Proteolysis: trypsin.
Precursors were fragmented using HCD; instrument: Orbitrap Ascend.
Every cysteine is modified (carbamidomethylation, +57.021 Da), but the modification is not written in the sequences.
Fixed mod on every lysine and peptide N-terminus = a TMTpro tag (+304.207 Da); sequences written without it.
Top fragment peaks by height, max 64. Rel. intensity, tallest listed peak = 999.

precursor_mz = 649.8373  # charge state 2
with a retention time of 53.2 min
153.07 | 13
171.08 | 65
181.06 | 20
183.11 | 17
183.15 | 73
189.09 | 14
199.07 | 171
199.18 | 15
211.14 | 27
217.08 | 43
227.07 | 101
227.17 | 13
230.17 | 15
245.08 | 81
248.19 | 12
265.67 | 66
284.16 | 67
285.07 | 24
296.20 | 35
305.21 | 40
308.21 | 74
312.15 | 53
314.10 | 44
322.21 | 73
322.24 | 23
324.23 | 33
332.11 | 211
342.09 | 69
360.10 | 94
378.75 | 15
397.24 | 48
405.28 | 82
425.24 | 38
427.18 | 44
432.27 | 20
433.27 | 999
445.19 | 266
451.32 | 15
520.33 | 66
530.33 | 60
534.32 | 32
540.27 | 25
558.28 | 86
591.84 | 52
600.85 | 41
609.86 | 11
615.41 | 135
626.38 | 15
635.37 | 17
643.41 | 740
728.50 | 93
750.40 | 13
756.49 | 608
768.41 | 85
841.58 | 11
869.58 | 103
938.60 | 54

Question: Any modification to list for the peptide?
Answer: Yes, list phosphorylation on S6.

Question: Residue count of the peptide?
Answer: It has 8 residues.

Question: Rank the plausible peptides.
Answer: QPLLLS[Phospho]ED
Confidence in the match: very likely, 90%
Lower-ranked matches: none

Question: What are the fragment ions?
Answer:
internal PL-CO 183.15
internal LL-CO 199.18
internal PL 211.14
internal LL 227.17
y2-H2O 245.08
whole tag 305.21
internal PLL 324.23
y3-H3PO4 332.11
a1 405.28
b1 433.27
y4-H3PO4 445.19
b2 530.33
y5-H3PO4 558.28
a3 615.41
b3-NH3 626.38
b3 643.41
a4 728.50
b4 756.49
y7-H3PO4 768.41
a5 841.58
b5 869.58
b6-H3PO4 938.60

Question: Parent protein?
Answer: Eukaryotic translation initiation factor 3 subunit C-like protein (EIF3CL, B5ME19), residues 34 to 41; number of other genes with the same peptide: 1.

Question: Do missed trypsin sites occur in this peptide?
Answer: No.

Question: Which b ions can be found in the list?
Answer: b1, b2, b3, b4 and b5.